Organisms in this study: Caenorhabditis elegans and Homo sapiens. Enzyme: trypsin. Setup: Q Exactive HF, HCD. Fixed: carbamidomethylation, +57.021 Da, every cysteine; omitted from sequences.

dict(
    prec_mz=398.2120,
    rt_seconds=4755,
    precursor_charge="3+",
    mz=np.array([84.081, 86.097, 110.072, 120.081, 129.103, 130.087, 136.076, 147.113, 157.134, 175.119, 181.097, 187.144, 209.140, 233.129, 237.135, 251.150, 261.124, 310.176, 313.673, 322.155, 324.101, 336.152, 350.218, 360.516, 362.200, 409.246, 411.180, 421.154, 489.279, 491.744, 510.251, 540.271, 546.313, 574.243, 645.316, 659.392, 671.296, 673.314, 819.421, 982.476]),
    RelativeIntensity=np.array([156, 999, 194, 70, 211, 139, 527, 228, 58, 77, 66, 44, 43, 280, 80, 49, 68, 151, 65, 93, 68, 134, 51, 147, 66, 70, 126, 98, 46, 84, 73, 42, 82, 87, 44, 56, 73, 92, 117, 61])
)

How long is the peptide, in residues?
Length: 9 residues.

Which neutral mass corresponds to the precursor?
1191.614 Da [(m/z − 1.00728) × 3].

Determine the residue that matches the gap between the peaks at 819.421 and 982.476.
The gap comes to 163.055. The residue that fits is tyrosine (Y), residue mass 163.063.

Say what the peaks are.
147.113 = y1 | 310.176 = y2 | 409.246 = y3 | 659.392 = y5 | 819.421 = y6 | 982.476 = y7 | 491.744 = y7++ | 540.271 = y8++ | 360.516 = y8+++ | 129.103 = y1-H2O | 130.087 = y1-NH3 | 209.140 = int. HV-CO | 233.129 = int. PY-CO | 237.135 = int. HV | 251.150 = int. IH | 261.124 = int. PY | 324.101 = int. YC | 350.218 = int. IHV | 411.180 = int. CIH | 421.154 = int. PYC | 510.251 = int. CIHV | 574.243 = int. YCIH | 671.296 = int. PYCIH | 84.081 = imm(K-NH3) | 86.097 = imm(L/I) | 110.072 = imm(H) | 136.076 = imm(Y)

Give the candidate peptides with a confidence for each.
{"LPYCIHVYK": 0.99}